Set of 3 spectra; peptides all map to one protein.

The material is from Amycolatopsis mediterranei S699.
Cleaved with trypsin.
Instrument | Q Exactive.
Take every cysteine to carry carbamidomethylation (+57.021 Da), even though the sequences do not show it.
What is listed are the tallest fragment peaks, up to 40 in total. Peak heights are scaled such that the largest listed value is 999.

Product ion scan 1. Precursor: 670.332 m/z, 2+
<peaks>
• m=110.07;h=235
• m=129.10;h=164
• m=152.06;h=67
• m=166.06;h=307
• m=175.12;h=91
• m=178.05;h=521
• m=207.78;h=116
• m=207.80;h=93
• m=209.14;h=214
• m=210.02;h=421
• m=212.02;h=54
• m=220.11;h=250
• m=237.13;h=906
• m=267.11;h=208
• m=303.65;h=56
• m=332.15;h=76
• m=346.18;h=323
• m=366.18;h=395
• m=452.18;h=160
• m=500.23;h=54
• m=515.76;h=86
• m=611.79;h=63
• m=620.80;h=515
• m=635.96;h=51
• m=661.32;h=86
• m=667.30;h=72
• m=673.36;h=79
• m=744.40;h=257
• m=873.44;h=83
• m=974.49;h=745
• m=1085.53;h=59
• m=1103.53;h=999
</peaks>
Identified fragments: y10 1103.53, b2 237.13, y9 974.49, y11^2 620.80, b3 366.18, y3 346.18, y7 744.40, H immonium 110.07, a2 209.14, int HE 267.11, y1 175.12, prec-H2O^2 661.32, y8 873.44, y6 673.36, b6 667.30, y11-H2O^2 611.79, y10-H2O 1085.53
Leading candidate: VHETEAVIDNGR (prob. 0.99)

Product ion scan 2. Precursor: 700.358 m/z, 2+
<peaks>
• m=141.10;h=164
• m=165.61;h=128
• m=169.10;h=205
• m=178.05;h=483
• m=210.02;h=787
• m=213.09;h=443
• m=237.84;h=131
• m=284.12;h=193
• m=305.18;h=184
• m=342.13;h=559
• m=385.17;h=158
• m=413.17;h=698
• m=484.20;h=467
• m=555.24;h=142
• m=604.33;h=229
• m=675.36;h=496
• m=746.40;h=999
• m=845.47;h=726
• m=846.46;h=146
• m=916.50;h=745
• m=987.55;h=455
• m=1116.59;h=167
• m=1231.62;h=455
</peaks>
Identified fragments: y8 746.40, y10 916.50, y9 845.47, b4 413.17, int PDE 342.13, y7 675.36, b5 484.20, y11 987.55, y13 1231.62, int PD 213.09, y6 604.33, b2 169.10, b3 284.12, y3 305.18, y12 1116.59, a2 141.10, a4 385.17, b6 555.24
Leading candidate: APDEAAVAAGLEASK (prob. 0.99)

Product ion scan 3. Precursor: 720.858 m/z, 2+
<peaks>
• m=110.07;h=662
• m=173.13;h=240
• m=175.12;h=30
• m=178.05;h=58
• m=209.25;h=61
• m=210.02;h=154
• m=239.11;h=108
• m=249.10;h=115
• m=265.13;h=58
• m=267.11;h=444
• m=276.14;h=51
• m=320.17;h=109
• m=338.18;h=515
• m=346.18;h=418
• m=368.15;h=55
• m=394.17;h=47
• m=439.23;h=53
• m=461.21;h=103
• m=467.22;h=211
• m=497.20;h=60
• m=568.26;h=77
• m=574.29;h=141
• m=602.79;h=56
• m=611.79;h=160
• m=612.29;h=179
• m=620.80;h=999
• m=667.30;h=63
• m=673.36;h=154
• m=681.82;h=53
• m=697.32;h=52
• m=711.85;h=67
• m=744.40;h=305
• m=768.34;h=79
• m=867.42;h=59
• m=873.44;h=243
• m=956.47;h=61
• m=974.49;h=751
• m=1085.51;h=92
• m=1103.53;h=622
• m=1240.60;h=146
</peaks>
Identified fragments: y11^2 620.80, y9 974.49, H immonium 110.07, y10 1103.53, b3 338.18, int HE 267.11, y3 346.18, y7 744.40, y8 873.44, a2 173.13, b4 467.22, y11-H2O^2 13C 612.29, y11-H2O^2 611.79, y6 673.36, y11 1240.60, y5 574.29, int HE-H2O 249.10, b3-H2O 320.17, int HE-CO 239.11, y4 461.21, y10-H2O 1085.51, b7 768.34, prec-H2O^2 711.85, y9-H2O 956.47, int HETE 497.20, b8 867.42, int HET 368.15, a4 439.23, b6 697.32, y1 175.12
Leading candidate: TVHETEAVIDNGR (prob. 0.99)

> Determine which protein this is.
Polyribonucleotide nucleotidyltransferase (pnp, A0A9R0UBP2).

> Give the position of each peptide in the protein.
TVHETEAVIDNGR (8-20), VHETEAVIDNGR (9-20), APDEAAVAAGLEASK (222-236).

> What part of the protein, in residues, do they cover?
28 of the 753 residues, or 4%.